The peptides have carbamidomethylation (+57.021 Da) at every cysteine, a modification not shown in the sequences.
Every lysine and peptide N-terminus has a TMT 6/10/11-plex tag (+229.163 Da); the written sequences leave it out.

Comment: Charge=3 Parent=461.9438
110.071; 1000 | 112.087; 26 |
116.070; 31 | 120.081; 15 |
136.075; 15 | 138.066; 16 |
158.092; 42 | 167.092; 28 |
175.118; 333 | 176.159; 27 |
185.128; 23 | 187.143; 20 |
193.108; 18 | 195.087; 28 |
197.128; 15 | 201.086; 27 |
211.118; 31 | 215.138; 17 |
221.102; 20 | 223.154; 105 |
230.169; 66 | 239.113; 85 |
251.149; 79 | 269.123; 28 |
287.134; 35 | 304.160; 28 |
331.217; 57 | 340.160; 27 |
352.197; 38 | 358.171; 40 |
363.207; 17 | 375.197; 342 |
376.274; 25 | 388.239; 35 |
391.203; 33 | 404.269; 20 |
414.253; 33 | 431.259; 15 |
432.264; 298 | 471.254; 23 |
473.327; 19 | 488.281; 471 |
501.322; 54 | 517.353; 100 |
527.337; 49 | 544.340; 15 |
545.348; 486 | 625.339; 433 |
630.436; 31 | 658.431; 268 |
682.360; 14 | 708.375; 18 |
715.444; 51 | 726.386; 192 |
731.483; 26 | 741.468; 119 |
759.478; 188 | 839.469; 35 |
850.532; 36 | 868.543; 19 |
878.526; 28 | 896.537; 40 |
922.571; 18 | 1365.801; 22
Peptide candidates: {"TTLLTHIAER": 0.99}
Modified residues: only the fixed ones; Formula: C58[13C]4H107N16[15N]O18; Calculated monoisotopic mass: 1382.8085 Da; Explained intensity: 90%; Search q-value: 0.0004; Protein match: ATP-binding cassette sub-family F member 1 (NEMVEDRAFT_v1g172449, A7SNE4); Taxon: Nematostella vectensis; Neutral mass: 1382.810 Da; Residues whose order the peaks leave open: none
Labelled peaks: immonium H (110.071), b3 (545.348), y4 (488.281), y5 (625.339), y3 (375.197), y1 (175.118), b2 (432.264), b4 (658.431), y6 (726.386), b5 (759.478), b5-H2O (741.468), int HI-CO (223.154), a3 (517.353), int TH (239.113), int HI (251.149), tag ion (230.169), b1 (331.217), b3-H2O (527.337), y1-NH3 (158.092), b6 (896.537), y3-NH3 (358.171), int LTH (352.197), y2-NH3 (287.134), y7 (839.469), b2-H2O (414.253), int TH-CO (211.118), a4 (630.436), y2 (304.160), b6-H2O (878.526), int AE (201.086), immonium R-NH3 (112.087), a5 (731.483), y4-NH3 (471.254), int IA (185.128), a2 (404.269), int TH-H2O (221.102), int TL-CO (187.143), a6 (868.543), y6-H2O (708.375), int TL (215.138), int TL-H2O (197.128)

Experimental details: Organism: Nematostella vectensis. Recorded for this sample: material: decellularized mesoglea (extracellular matrix). Proteins were cut into peptides with trypsin. The instrument used was Q Exactive.